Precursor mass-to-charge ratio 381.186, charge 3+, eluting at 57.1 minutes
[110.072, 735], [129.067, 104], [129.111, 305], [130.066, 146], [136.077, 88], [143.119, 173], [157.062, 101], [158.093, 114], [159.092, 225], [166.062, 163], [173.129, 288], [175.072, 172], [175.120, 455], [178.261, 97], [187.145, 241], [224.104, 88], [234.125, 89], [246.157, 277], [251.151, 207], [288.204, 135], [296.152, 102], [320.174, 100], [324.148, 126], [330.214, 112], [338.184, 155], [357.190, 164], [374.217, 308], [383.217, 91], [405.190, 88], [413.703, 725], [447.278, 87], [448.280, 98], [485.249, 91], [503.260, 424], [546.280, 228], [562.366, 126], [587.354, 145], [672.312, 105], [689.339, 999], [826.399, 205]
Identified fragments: 175.120 is y_1 +R, 246.157 is y_2 +A, 374.217 is y_3 +Q, 503.260 is y_4 +E, 689.339 is y_5 +W, 826.399 is y_6 +H, 413.703 is y_6++, 158.093 is y_1-NH3, 357.190 is y_3-NH3, 485.249 is y_4-H2O, 672.312 is y_5-NH3, 405.190 is y_6-NH3++, 175.072 is a_2, 251.151 is IH internal, 296.152 is HW-CO internal, 320.174 is SIH-H2O internal, 324.148 is HW internal, 338.184 is SIH internal, 110.072 is imm H, 159.092 is imm W
Match: DSIHWEQAR
Posterior probability: 99%
Modified residues: none
Formula: C49H72N16O16
Share of listed intensity explained: 67%
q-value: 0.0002

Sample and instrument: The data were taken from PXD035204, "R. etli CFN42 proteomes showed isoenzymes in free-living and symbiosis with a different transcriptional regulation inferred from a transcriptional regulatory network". The sample was prepared from Rhizobium etli CFN 42. enzyme=trypsin. Acquisition details: instrument LTQ, fragmentation HCD.